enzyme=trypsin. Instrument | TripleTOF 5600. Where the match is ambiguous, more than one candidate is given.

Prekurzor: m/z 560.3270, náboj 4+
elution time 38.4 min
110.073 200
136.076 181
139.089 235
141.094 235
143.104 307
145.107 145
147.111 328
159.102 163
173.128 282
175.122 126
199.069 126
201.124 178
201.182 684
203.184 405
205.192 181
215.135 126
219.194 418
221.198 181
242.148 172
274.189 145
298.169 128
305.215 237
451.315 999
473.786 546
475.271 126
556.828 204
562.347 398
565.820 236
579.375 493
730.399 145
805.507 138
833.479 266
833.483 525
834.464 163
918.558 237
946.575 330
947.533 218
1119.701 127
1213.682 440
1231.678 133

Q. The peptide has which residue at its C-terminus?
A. K, lysine.

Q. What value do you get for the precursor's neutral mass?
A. Neutral mass = 4 × (m/z − 1.00728) = 2237.279 Da.

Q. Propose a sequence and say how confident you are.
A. (+304.21)-RSVGELPSTVESLQK(+304.21) (prob. 0.99)

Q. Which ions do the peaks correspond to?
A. 451.315 y1, 473.786 b6^2+, 556.828 b8-H2O^2+, 562.347 y2-NH3, 565.820 b8^2+, 579.375 y2, 730.399 b11^2+, 833.479 b5, 918.558 a6, 946.575 b6, 1213.682 b9-H2O, 1231.678 b9

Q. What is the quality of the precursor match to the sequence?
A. Calculated m/z: 560.3283; error: -2.3 ppm.

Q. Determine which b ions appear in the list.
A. b5, b6, b8, b9 and b11.

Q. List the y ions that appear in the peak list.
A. y1 and y2.

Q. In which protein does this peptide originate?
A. Cytoskeleton-associated protein 4 (CKAP4, Q07065), residues 491 to 505.